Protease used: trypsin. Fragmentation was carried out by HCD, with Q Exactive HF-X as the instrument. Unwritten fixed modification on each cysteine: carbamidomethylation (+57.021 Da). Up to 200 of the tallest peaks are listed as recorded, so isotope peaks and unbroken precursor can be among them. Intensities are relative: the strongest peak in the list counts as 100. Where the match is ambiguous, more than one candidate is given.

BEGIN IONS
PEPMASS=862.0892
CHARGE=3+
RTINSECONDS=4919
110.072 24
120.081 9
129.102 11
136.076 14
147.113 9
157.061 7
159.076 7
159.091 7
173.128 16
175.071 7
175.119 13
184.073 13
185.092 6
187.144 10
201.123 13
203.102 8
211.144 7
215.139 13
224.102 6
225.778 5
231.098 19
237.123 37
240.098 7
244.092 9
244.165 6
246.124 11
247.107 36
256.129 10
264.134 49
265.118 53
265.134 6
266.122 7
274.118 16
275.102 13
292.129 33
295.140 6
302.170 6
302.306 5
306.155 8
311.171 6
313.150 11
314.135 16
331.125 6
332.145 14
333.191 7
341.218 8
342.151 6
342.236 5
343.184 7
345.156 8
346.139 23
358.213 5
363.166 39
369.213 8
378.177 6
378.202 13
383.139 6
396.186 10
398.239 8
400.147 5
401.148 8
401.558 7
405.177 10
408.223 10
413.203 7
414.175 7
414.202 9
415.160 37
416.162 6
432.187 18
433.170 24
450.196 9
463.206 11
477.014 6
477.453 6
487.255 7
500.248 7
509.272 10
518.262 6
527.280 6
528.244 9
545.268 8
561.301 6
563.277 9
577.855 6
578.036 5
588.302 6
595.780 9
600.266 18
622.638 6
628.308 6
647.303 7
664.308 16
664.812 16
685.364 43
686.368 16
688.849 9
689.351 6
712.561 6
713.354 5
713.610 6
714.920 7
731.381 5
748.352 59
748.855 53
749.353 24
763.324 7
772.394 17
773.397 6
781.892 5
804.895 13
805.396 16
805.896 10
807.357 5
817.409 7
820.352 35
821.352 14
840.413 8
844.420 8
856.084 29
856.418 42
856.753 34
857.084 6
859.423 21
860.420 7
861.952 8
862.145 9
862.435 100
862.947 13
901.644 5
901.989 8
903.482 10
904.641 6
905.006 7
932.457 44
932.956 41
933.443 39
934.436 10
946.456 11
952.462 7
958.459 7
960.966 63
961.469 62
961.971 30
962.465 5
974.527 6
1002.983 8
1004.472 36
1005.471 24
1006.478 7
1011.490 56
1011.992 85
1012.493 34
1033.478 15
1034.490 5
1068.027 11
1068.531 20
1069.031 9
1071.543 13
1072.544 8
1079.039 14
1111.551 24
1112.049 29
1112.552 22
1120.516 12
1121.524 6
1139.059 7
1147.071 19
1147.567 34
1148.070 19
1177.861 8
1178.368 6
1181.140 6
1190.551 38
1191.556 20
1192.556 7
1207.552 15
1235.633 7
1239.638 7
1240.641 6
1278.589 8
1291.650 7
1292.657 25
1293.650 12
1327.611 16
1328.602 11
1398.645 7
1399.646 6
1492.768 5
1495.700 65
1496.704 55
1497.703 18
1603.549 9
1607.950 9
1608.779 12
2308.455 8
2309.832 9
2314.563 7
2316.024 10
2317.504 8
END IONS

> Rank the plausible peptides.
1. QYASLTGPSALPAHWALGYHQCR | 0.99

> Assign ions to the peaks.
175.119: y(1), 463.206: y(3), 600.266: y(4), 763.324: y(5), 820.352: y(6), 933.443: y(7), 1004.472: y(8), 1190.551: y(9), 595.780: y(9)²⁺, 1327.611: y(10), 664.308: y(10)²⁺, 1398.645: y(11), 1495.700: y(12), 748.352: y(12)²⁺, 1608.779: y(13), 804.895: y(13)²⁺, 840.413: y(14)²⁺, 932.457: y(16)²⁺, 960.966: y(17)²⁺, 1011.490: y(18)²⁺, 1068.027: y(19)²⁺, 1111.551: y(20)²⁺, 1147.071: y(21)²⁺, 292.129: b(2), 363.166: b(3), 450.196: b(4), 563.277: b(5), 952.462: y(17)-NH3²⁺, 1002.983: y(18)-NH3²⁺, 274.118: b(2)-H2O, 275.102: b(2)-NH3, 345.156: b(3)-H2O, 346.139: b(3)-NH3, 432.187: b(4)-H2O, 433.170: b(4)-NH3, 545.268: b(5)-H2O, 647.303: b(6)-NH3, 958.459: b(10)-H2O, 1071.543: b(11)-H2O, 1239.638: b(13)-H2O, 688.849: b(14)-H2O²⁺, 781.892: b(15)-H2O²⁺, 817.409: b(16)-H2O²⁺, 264.134: a(2), 856.084: parent-H2O³⁺, 159.076: internal AS, 173.128: internal SL-CO, 185.092: internal PS, 187.144: internal LT-CO, 201.123: internal SL, 211.144: internal LP, 215.139: internal LT, 256.129: internal TGP, 266.122: internal HQ, 302.170: internal SLT, 306.155: internal PAH, 313.150: internal GPSA, 369.213: internal LTGP, 110.072: imm(H), 136.076: imm(Y), 159.091: imm(W), 265.134: a(2) M+1, 664.812: y(10)²⁺ M+1, 689.351: b(14)-H2O²⁺ M+1, 748.855: y(12)²⁺ M+1, 749.353: y(12)²⁺ M+2, 805.396: y(13)²⁺ M+1, 805.896: y(13)²⁺ M+2, 821.352: y(6) M+1, 856.418: parent-H2O³⁺ M+1, 856.753: parent-H2O³⁺ M+2, 857.084: parent-H2O³⁺ M+3, 932.956: y(16)²⁺ M+1, 961.469: y(17)²⁺ M+1, 961.971: y(17)²⁺ M+2, 962.465: y(17)²⁺ M+3, 1005.471: y(8) M+1, 1006.478: y(8) M+2, 1011.992: y(18)²⁺ M+1, 1012.493: y(18)²⁺ M+2, 1068.531: y(19)²⁺ M+1, 1069.031: y(19)²⁺ M+2, 1072.544: b(11)-H2O M+1, 1112.049: y(20)²⁺ M+1, 1112.552: y(20)²⁺ M+2, 1147.567: y(21)²⁺ M+1, 1148.070: y(21)²⁺ M+2, 1191.556: y(9) M+1, 1192.556: y(9) M+2, 1240.641: b(13)-H2O M+1, 1399.646: y(11) M+1, 1496.704: y(12) M+1, 1497.703: y(12) M+2

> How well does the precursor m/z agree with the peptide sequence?
m/z calculated: 862.0886. Resulting error: +0.6 ppm.

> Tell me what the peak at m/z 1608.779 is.
Assignment for m/z 1608.779: y(13), i.e. the last 13 residues (LPAHWALGYHQCR), charge 1+.